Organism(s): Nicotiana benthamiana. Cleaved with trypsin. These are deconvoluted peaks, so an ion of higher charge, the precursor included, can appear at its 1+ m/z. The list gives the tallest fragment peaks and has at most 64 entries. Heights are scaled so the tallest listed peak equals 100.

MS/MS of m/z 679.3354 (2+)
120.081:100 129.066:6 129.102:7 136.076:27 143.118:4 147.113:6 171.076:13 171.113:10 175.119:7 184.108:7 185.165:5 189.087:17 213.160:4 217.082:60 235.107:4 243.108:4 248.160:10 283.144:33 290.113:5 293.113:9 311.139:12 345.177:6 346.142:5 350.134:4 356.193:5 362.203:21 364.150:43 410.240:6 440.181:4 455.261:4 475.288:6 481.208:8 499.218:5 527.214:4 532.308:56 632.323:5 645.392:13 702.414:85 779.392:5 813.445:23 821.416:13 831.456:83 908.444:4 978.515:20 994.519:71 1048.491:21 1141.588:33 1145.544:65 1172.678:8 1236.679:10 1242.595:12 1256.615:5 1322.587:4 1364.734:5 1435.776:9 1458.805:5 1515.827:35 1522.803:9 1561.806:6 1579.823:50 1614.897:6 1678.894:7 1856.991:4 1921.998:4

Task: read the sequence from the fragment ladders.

The precursor appears at m/z 679.3354 with charge 2+; its neutral mass is 1356.656 Da.

From a start of water plus a proton (19.018), the y ions read from the C-terminal end:
y1 147.113: +128.095 = K
y2 248.160: +101.047 = T
y3 362.203: +114.043 = N
y4 475.288: +113.085 = L/I
y5 532.308: +57.020 = G
y6 645.392: +113.084 = L/I
y7 702.414: +57.022 = G
y8 831.456: +129.042 = E
y9 994.519: +163.063 = Y
y10 1141.588: +147.069 = F
y11 1256.615: +115.027 = D
From the final y ion to the whole peptide (MH+): 101.05 = T

Reading from the N-terminal end, the b series starts at a proton (1.007):
b2 217.082: +216.075 = a gap, perhaps D + T, or E + S
b3 364.150: +147.068 = F
b4 527.214: +163.064 = Y

The peptide matched here is TDFYEGIGLNTK; its mass is calculated as 1356.656 Da. The mass differences alone cannot distinguish L from I.

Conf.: very strong, 99%
Interpreted peaks: y1+ (147.113), y2+ (248.160), y3+ (362.203), y4+ (475.288), y5+ (532.308), y6+ (645.392), y7+ (702.414), y8+ (831.456), y9+ (994.519), y10+ (1141.588), y11+ (1256.615), b2+ (217.082), b3+ (364.150), b4+ (527.214), y1-H2O+ (129.102), y3-NH3+ (345.177), y8-H2O+ (813.445), b3-H2O+ (346.142), a2+ (189.087), a4+ (499.218), int(GI-CO) (143.118), int(GI) (171.113), int(FY-CO) (283.144), int(YE) (293.113), int(FY) (311.139), int(YEG) (350.134), int(FYE) (440.181), imm F (120.081), imm Y (136.076)